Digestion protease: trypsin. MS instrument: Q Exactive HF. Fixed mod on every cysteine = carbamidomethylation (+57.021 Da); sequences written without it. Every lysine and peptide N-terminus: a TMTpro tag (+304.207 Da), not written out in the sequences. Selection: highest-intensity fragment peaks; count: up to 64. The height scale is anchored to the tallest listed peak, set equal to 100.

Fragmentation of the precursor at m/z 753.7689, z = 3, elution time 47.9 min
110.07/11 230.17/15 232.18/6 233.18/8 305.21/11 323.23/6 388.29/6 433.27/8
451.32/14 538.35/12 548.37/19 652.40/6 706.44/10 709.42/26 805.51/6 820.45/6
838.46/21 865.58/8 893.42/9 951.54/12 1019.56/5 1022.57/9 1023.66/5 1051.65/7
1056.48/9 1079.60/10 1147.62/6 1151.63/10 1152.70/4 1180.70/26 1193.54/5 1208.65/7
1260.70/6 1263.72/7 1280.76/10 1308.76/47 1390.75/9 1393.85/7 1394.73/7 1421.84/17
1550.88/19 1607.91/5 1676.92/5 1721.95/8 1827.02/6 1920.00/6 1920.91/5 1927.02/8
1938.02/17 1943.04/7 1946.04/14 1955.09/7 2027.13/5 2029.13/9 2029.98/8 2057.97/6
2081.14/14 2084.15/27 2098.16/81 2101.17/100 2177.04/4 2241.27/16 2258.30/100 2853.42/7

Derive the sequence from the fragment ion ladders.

The precursor at m/z 753.7689, charge 3+, has a neutral mass of 2258.285 Da.

y series from the C-terminal end, starting value H2O + H+ (19.018):
y1 451.32: +432.30 = K(+304.21)
y2 538.35: +87.03 = S
y3 652.40: +114.05 = N
y4 709.42: +57.02 = G
y5 838.46: +129.04 = E
y6 951.54: +113.08 = L/I
y7 1079.60: +128.06 = Q
y8 1208.65: +129.05 = E
y9 1394.73: +186.08 = W
y10 1827.02: +432.29 = K(+304.21)
Going from the last y ion to the whole peptide (MH+): 432.27 = Q with the terminal +304.21

For the b series, read from the N-terminus and start from a proton (1.007):
b1 433.27: +432.26 = Q with the terminal +304.21
b2 865.58: +432.31 = K(+304.21)
b3 1051.65: +186.07 = W
b4 1180.70: +129.05 = E
b5 1308.76: +128.06 = Q
b6 1421.84: +113.08 = L/I
b7 1550.88: +129.04 = E
b8 1607.91: +57.03 = G
b9 1721.95: +114.04 = N
Mass difference, last b ion to MH+ minus H2O: 519.33 = a gap, perhaps K(+304.21) + S

Sequence matched: QKWEQIEGNSK (theoretical mass 2258.284 Da). The steps do not tell L from I, so the letters chosen there are not shown by the ladders.

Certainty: 99%
Interpreted peaks: 451.32 [y1] | 538.35 [y2] | 652.40 [y3] | 709.42 [y4] | 838.46 [y5] | 951.54 [y6] | 1079.60 [y7] | 1208.65 [y8] | 1394.73 [y9] | 1827.02 [y10] | 433.27 [b1] | 865.58 [b2] | 1051.65 [b3] | 1180.70 [b4] | 1308.76 [b5] | 1421.84 [b6] | 1550.88 [b7] | 1607.91 [b8] | 1721.95 [b9] | 820.45 [y5-H2O] | 1023.66 [a3] | 1152.70 [a4] | 1280.76 [a5] | 1393.85 [a6] | 305.21 [whole tag]